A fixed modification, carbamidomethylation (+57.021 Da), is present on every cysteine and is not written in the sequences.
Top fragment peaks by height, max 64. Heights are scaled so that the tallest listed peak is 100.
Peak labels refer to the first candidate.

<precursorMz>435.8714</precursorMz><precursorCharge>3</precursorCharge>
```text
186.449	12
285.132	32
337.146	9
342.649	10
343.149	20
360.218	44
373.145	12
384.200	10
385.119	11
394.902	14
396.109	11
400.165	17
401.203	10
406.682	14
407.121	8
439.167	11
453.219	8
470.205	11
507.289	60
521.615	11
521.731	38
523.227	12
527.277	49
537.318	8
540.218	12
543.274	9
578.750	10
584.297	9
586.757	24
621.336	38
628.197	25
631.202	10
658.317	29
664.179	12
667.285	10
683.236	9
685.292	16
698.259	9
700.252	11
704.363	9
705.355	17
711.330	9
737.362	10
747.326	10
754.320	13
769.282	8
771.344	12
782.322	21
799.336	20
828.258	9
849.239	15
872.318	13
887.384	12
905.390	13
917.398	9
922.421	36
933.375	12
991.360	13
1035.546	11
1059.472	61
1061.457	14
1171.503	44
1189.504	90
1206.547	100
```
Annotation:
y3+ +NVK	360.218
y4+ +F	507.289
y5+ +N	621.336
y8+ +DAD	922.421
y9+ +H	1059.472
y10+ +F	1206.547
b3+ +VFH	384.200
b6+ +DAD	685.292
b6++	343.149
b7+ +N	799.336
b7++	400.165
y8-NH3+	905.390
y9-NH3++	521.731
y10-NH3+	1189.504
b6-H2O+	667.285
internal FH	285.132
Putative peptide: VFHDADNFNVK
ID confidence: 95%
Close rivals: nothing close
Elemental formula: C59H84N16O18; Error: -17.3 ppm; Bond coverage: 6 of 10; Protein: Eukaryotic translation initiation factor 4E (PDIGIT_LOCUS9134, A0A9W4UIN9); Location: 41-51; Taxon: Periconia digitata; Cleavage: one end was not made by the enzyme; Residues whose order the peaks leave open: D4-D6, N9-K11

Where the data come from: The sample was prepared from Periconia digitata. Sample conditions: strain: Y3 (CNCM I-4278); material: mycelium. Digestion: trypsin. These spectra were measured on timsTOF Pro.